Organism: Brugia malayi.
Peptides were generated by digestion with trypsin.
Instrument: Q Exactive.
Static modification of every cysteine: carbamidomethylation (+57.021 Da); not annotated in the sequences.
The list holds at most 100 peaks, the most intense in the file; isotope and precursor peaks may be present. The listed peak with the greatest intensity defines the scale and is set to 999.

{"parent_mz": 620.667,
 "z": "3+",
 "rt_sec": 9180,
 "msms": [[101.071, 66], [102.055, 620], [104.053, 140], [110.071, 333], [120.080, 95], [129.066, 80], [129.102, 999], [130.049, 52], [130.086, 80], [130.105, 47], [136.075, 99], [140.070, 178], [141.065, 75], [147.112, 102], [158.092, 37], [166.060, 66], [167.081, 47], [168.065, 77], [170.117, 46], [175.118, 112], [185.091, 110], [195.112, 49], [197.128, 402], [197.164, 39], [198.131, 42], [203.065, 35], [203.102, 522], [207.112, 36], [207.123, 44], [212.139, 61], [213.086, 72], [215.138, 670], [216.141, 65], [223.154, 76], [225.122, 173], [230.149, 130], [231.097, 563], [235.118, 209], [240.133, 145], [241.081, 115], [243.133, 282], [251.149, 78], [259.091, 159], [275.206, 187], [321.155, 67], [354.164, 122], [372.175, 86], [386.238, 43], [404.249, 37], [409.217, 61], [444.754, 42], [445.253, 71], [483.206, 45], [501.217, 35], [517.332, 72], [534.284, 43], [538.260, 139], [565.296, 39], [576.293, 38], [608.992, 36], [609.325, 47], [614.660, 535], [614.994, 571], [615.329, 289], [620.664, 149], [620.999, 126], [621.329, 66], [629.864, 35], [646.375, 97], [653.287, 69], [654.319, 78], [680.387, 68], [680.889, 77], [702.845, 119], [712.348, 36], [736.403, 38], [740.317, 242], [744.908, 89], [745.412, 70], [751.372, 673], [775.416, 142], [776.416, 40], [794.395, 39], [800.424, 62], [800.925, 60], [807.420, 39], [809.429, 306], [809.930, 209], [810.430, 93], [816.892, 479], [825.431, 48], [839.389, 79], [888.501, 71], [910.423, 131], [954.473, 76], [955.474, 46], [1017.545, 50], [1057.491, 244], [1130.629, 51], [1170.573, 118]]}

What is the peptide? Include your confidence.
ELEETKLEIEELEKK
How sure: 99%

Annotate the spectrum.
y1 at 147.112, y2 at 275.206, y3 at 404.249, y4 at 517.332, y5 at 646.375, y6 at 775.416, y7 at 888.501, y7++ at 444.754, y8 at 1017.545, y9 at 1130.629, y10++ at 629.864, y11++ at 680.387, y12++ at 744.908, y13++ at 809.429, b2 at 243.133, b3 at 372.175, b4 at 501.217, y1-H2O at 129.102, y1-NH3 at 130.086, y3-H2O at 386.238, y13-H2O++ at 800.424, b2-H2O at 225.122, b3-H2O at 354.164, b4-H2O at 483.206, b6-H2O at 712.348, b7-H2O at 825.431, b8-H2O at 954.473, b9-H2O++ at 534.284, a1 at 102.055, a2 at 215.138, prec-H2O+++ at 614.660, prec+++ at 620.664, y1-H2O iso1 at 130.105, a2 iso1 at 216.141, prec-H2O+++ iso1 at 614.994, prec-H2O+++ iso2 at 615.329, prec+++ iso1 at 620.999, prec+++ iso2 at 621.329, y11++ iso1 at 680.889, y12++ iso1 at 745.412, y6 iso1 at 776.416, y13-H2O++ iso1 at 800.925, y13++ iso1 at 809.930, y13++ iso2 at 810.430, b8-H2O iso1 at 955.474
Likely co-fragmented peptide: TEMPPHLFAVSDEAYR, charge 3, m/z 621.63; its peaks: y1 at 175.118, b2 at 231.097, y3 at 409.217, y4 at 538.260, y5 at 653.287, y6 at 740.317, y7 at 839.389, y8 at 910.423, y9 at 1057.491, y10 at 1170.573